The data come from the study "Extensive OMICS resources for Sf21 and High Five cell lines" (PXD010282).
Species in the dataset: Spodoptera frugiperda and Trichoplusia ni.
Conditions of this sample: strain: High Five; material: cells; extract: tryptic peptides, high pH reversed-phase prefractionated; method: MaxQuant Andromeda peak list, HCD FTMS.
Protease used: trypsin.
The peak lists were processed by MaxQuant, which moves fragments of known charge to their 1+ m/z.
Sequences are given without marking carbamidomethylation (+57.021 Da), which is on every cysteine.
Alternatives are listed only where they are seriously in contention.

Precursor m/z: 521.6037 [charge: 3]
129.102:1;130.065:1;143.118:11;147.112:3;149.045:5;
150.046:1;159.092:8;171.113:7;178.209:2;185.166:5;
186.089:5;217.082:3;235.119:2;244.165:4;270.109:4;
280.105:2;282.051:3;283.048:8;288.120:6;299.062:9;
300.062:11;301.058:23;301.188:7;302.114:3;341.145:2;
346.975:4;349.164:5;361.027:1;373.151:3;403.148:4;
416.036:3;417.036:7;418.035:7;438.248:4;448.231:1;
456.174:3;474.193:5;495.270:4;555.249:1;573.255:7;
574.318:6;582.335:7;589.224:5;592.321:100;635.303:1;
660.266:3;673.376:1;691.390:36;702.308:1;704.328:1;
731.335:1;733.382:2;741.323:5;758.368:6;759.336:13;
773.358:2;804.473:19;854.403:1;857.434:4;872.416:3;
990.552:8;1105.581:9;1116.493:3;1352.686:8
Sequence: VADTADWIVPGHGPK
Confidence: 99%
Modifications: none
Chemical formula: C71H107N19O21
Calculated monoisotopic mass: 1561.7889 Da
Mass error: +0.2 ppm
Explained intensity: 63%
Cleavages seen: 11 of 14
Species: Trichoplusia ni
Observed mass: 1561.789 Da
Order taken from the database: V1-A2, D3-A5
Fragment matches:
129.102:1 [y1-H2O];130.065:1 [n/a];143.118:11 [a2];147.112:3 [y1];149.045:5 [n/a];
150.046:1 [n/a];159.092:8 [Imm-W];171.113:7 [b2];178.209:2 [n/a];185.166:5 [n/a];
186.089:5 [n/a];217.082:3 [int(DT)];235.119:2 [n/a];244.165:4 [y2];270.109:4 [int(ADT-H2O)];
280.105:2 [n/a];282.051:3 [n/a];283.048:8 [n/a];288.120:6 [int(ADT)];299.062:9 [n/a];
300.062:11 [n/a];301.058:23 [n/a];301.188:7 [y3];302.114:3 [int(DW)];341.145:2 [n/a];
346.975:4 [n/a];349.164:5 [int(PGHG)];361.027:1 [n/a];373.151:3 [int(ADW)];403.148:4 [int(DTAD)];
416.036:3 [n/a];417.036:7 [n/a];418.035:7 [n/a];438.248:4 [y4];448.231:1 [n/a];
456.174:3 [n/a];474.193:5 [n/a];495.270:4 [y5];555.249:1 [b6-H2O];573.255:7 [b6];
574.318:6 [n/a];582.335:7 [n/a];589.224:5 [n/a];592.321:100 [y6];635.303:1 [n/a];
660.266:3 [n/a];673.376:1 [n/a];691.390:36 [y7];702.308:1 [n/a];704.328:1 [n/a];
731.335:1 [a7];733.382:2 [n/a];741.323:5 [b7-H2O];758.368:6 [n/a];759.336:13 [b7];
773.358:2 [n/a];804.473:19 [y8];854.403:1 [b8-H2O];857.434:4 [n/a];872.416:3 [b8];
990.552:8 [y9];1105.581:9 [y10];1116.493:3 [n/a];1352.686:8 [n/a]